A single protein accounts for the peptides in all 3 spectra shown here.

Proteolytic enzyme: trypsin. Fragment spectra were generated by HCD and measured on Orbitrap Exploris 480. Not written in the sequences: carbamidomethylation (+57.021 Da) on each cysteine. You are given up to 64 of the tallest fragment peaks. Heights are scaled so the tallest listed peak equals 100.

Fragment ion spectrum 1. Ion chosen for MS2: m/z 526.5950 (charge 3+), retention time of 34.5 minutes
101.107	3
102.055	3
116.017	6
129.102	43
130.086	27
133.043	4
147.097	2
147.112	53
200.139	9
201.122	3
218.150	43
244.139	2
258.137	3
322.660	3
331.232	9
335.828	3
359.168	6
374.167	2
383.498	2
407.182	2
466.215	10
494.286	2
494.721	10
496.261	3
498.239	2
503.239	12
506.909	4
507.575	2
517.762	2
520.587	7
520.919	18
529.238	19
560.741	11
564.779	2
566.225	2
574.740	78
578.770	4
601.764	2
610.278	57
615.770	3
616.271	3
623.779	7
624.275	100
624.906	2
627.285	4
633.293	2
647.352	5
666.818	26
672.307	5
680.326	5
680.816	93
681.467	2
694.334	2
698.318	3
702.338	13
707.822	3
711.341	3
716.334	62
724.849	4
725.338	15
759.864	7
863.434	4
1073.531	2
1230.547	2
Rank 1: RSDREASEGCVLAK, 0.98
Peak annotations:
| m/z | ion |
|---|---|
| 101.107 | immonium K |
| 102.055 | immonium E |
| 129.102 | y1-H2O |
| 130.086 | y1-NH3 |
| 133.043 | immonium C(cam) |
| 147.112 | y1 |
| 200.139 | y2-H2O |
| 201.122 | y2-NH3 |
| 218.150 | y2 |
| 244.139 | b2 |
| 258.137 | b4 2+ |
| 322.660 | b5 2+ |
| 331.232 | y3 |
| 359.168 | b3 |
| 466.215 | b8 2+ |
| 494.721 | b9 2+ |
| 498.239 | b4-NH3 |
| 520.587 | precursor-H2O 3+ |
| 520.919 | precursor-NH3 3+ |
| 566.225 | b10-NH3 2+ |
| 574.740 | b10 2+ |
| 624.275 | b11 2+ |
| 627.285 | b5-NH3 |
| 647.352 | y6 |
| 672.307 | b12-NH3 2+ |
| 680.816 | b12 2+ |
| 698.318 | b6-NH3 |
| 702.338 | y13-H2O 2+ |
| 707.822 | b13-NH3 2+ |
| 711.341 | y13 2+ |
| 716.334 | b13 2+ |
| 863.434 | y8 |

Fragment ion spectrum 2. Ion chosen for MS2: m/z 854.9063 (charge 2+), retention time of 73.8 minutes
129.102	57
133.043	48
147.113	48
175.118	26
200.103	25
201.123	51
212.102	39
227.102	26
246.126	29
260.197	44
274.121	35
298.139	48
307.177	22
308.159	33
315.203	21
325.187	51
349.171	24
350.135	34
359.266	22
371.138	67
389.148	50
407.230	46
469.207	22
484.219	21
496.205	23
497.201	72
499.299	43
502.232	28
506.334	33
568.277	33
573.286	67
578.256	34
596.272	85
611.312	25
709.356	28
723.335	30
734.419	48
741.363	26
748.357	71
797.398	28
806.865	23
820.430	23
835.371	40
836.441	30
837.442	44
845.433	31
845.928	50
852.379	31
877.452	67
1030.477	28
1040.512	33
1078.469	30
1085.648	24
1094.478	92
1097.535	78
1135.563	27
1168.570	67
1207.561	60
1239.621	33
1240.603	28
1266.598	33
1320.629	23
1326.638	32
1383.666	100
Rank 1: EVCLLNQENIM[Oxidation]DSK, 0.90
Peak annotations:
| m/z | ion |
|---|---|
| 129.102 | y1-H2O |
| 133.043 | immonium C(cam) |
| 147.113 | y1 |
| 201.123 | a2 |
| 349.171 | y3 |
| 371.138 | b3-H2O |
| 389.148 | b3 |
| 484.219 | b4-H2O |
| 496.205 | y4 |
| 502.232 | b4 |
| 723.335 | y6 |
| 852.379 | y7 |
| 1030.477 | y9-CH4SO |
| 1094.478 | y9 |
| 1207.561 | y10 |
Likely co-fragmented peptide: NPLGSAAGYGSSFPLNR, 2+, precursor 854.43. Ions: y1 175.118, b2 212.102, b3 325.187, y4 499.299, b7 611.312, y7 820.430, y8 877.452, y9 1040.512, y10 1097.535, y11 1168.570, y13 1326.638, y14 1383.666

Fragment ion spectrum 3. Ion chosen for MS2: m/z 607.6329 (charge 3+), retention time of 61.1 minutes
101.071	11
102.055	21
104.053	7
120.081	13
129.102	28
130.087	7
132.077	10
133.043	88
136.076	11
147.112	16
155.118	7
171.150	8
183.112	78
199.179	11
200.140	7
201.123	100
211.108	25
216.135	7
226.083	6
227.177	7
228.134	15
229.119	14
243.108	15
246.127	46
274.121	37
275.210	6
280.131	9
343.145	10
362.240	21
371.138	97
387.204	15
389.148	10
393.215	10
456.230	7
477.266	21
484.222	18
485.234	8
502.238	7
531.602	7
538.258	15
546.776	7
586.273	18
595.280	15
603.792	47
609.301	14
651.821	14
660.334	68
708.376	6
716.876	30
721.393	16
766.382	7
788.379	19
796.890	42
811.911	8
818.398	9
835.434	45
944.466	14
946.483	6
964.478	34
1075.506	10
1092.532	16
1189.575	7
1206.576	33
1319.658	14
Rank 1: EVCLLNQENIMDSKK, 0.99
Peak annotations:
| m/z | ion |
|---|---|
| 101.071 | immonium Q |
| 102.055 | a1 |
| 104.053 | immonium M |
| 129.102 | y1-H2O |
| 130.087 | y1-NH3 |
| 133.043 | immonium C(cam) |
| 147.112 | y1 |
| 199.179 | internal-LL-CO |
| 200.140 | internal-LN-CO |
| 201.123 | a2 |
| 211.108 | b2-H2O |
| 216.135 | internal-SK |
| 227.177 | internal-LL |
| 228.134 | internal-LN |
| 229.119 | b2 |
| 243.108 | internal-NQ |
| 246.127 | internal-CL-CO |
| 274.121 | internal-CL |
| 275.210 | y2 |
| 362.240 | y3 |
| 371.138 | b3-H2O |
| 387.204 | internal-CLL |
| 389.148 | b3 |
| 477.266 | y4 |
| 484.222 | b4-H2O |
| 485.234 | internal-LNQE |
| 502.238 | b4 |
| 538.258 | y9-NH3 2+ |
| 546.776 | y9 2+ |
| 595.280 | y10-NH3 2+ |
| 603.792 | y10 2+ |
| 651.821 | y11-NH3 2+ |
| 660.334 | y11 2+ |
| 716.876 | y12 2+ |
| 721.393 | y6 |
| 788.379 | y13-NH3 2+ |
| 796.890 | y13 2+ |
| 818.398 | y7-NH3 |
| 835.434 | y7 |
| 964.478 | y8 |
| 1075.506 | y9-NH3 |
| 1092.532 | y9 |
| 1206.576 | y10 |
| 1319.658 | y11 |

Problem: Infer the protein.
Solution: Elongation factor Ts (tsf, A0A412XYZ8, Bacteroides intestinalis).

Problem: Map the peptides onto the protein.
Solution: RSDREASEGCVLAK (51-64), EVCLLNQENIMDSK (290-303), EVCLLNQENIMDSKK (290-304).

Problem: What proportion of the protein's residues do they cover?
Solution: Coverage = 29/330 residues = 9%.